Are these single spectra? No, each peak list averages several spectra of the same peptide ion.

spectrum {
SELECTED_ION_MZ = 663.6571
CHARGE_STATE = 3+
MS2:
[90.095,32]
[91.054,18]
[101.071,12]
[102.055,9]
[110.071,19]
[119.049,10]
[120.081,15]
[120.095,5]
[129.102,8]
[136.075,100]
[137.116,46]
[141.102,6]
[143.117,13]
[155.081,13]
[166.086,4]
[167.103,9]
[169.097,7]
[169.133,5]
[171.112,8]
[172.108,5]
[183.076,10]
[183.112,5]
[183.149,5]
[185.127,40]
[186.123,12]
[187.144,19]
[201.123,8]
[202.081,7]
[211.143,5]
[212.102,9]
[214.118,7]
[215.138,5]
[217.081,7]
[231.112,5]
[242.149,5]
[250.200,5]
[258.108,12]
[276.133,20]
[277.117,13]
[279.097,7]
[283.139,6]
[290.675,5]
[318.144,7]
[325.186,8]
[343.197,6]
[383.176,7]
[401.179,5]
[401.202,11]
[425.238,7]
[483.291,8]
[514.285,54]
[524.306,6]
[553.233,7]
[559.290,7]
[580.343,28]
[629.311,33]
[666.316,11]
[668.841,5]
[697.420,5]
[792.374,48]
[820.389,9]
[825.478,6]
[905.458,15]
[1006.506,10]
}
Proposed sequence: LK[+8.0142]DGEDPGYTLYDLSER[+10.0083]
Match confidence: very high, 99%
Competing matches: n/a
PTMs: a heavy SILAC label on K2 and a heavy SILAC label on R17; Calculated monoisotopic mass: 1987.9494 Da; Explained intensity: 41%; Bonds covered: 10 of 16; Residues the ladder does not order: L1-K2, D3-D6, P7-G8, S15-E16
Assignments: 102.055: Imm-E, 136.075: Imm-Y, 185.127: y1, 250.200: b2, 318.144: int PGY, 401.202: y3, 514.285: y4, 629.311: y5, 666.316: b6, 792.374: y6, 820.389: b8, 905.458: y7, 1006.506: y8

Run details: The biological source of the sample is Escherichia coli. Frag. method: HCD.